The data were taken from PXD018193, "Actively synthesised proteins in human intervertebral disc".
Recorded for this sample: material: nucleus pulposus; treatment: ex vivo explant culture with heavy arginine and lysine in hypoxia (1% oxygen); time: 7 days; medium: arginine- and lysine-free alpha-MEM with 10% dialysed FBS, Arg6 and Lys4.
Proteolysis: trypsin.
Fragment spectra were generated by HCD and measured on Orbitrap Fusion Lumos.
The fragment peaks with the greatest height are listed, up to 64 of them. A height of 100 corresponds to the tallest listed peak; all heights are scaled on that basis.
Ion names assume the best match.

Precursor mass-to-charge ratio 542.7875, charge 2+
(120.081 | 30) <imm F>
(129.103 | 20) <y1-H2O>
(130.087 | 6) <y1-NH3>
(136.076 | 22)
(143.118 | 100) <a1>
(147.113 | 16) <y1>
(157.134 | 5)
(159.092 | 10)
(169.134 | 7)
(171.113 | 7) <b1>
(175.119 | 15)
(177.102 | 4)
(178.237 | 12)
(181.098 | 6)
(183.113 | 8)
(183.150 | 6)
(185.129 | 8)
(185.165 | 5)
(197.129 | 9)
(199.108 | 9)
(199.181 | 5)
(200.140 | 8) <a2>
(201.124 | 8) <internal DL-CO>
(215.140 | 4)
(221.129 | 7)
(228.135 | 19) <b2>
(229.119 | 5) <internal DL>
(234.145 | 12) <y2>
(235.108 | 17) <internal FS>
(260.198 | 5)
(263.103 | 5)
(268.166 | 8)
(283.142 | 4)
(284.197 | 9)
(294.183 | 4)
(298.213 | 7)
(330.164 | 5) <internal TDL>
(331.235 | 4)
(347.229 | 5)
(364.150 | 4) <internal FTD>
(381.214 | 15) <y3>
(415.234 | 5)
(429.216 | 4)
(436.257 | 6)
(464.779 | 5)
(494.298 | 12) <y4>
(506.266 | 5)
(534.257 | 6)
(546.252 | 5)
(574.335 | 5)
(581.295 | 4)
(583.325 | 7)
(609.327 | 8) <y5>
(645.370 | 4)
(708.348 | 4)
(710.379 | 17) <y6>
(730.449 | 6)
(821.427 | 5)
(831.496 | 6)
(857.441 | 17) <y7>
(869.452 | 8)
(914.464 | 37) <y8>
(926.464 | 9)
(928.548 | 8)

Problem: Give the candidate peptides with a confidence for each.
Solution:
1. (cam)-LGFTDLFSK (prob. 85%)

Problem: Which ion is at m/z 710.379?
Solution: m/z 710.379 is identified as y6, representing the last 6 residues (TDLFSK), charge 1+.

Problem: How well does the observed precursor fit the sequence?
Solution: Referenced to the computed m/z of 542.7873, the error is +0.4 ppm.

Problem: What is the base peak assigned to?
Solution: The signal at m/z 143.118 is annotated a1: the first residue (L), charge 1+, minus CO.